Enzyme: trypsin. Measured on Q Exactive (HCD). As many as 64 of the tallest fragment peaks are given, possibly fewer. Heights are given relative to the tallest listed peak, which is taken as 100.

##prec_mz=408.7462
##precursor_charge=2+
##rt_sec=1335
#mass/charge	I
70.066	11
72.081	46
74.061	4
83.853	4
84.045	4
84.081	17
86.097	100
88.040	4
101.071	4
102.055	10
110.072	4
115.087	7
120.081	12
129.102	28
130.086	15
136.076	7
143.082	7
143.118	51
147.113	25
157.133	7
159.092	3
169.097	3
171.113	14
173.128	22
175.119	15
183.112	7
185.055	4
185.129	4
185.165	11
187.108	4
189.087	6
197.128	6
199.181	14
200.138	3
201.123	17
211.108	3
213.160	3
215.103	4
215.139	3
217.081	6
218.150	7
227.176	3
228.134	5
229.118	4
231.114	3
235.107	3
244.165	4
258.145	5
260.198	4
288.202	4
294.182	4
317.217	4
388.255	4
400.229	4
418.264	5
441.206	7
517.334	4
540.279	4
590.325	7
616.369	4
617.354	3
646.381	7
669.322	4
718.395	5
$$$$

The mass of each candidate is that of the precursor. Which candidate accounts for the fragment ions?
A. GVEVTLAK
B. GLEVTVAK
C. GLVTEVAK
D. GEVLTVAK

Answer: B, GLEVTVAK. Matched b and y ions by option: 2 for A, 7 for B, 5 for C and 4 for D.

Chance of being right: 99%
Peaks accounted for: imm V (72.081), imm T (74.061), imm E-H2O (84.045), imm K-NH3 (84.081), imm L/I (86.097), imm E (102.055), y1-H2O (129.102), y1-NH3 (130.086), a2 (143.118), y1 (147.113), b2 (171.113), y2-H2O (200.138), y2-NH3 (201.123), internal EV-H2O (211.108), y2 (218.150), internal EV (229.118), y3 (317.217), parent-NH3++ (400.229), y4 (418.264), y5 (517.334), y6 (646.381)